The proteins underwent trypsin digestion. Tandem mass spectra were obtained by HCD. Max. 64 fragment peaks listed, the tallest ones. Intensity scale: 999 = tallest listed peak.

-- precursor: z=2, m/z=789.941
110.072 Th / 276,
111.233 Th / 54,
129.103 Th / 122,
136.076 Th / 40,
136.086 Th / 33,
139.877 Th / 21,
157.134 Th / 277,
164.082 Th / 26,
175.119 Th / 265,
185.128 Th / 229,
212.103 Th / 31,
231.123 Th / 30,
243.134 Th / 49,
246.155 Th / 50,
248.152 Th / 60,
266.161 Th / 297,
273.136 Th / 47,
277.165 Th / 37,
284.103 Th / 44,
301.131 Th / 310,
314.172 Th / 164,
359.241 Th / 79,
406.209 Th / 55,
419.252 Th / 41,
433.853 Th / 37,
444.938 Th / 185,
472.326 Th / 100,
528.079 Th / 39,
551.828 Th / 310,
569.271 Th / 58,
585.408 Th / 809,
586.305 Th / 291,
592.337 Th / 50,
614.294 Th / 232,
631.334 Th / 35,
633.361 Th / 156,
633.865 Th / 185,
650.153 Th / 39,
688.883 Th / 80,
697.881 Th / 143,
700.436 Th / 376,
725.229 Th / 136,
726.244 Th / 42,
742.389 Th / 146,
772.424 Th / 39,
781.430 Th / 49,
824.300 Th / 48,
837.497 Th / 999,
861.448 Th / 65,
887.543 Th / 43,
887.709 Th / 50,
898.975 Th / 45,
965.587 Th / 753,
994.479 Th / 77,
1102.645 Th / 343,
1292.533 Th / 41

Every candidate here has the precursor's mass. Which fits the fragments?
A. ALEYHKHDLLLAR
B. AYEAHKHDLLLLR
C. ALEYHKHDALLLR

Option A. For the b and y ions, the match counts are 18 for A, 1 for B and 15 for C.

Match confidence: very high
Peak identities: 175.119 [y1]; 246.155 [y2]; 359.241 [y3]; 472.326 [y4]; 585.408 [y5]; 700.436 [y6]; 837.497 [y7]; 419.252 [y7++]; 965.587 [y8]; 1102.645 [y9]; 551.828 [y9++]; 633.361 [y10++]; 697.881 [y11++]; 185.128 [b2]; 314.172 [b3]; 614.294 [b5]; 742.389 [b6]; 994.479 [b8]; 688.883 [y11-H2O++]; 157.134 [a2]; 781.430 [parent-NH3++]; 243.134 [LE internal]; 266.161 [HK internal]; 273.136 [YH-CO internal]; 301.131 [YH internal]; 110.072 [imm. H]; 136.076 [imm. Y]; 633.865 [y10++ iso1]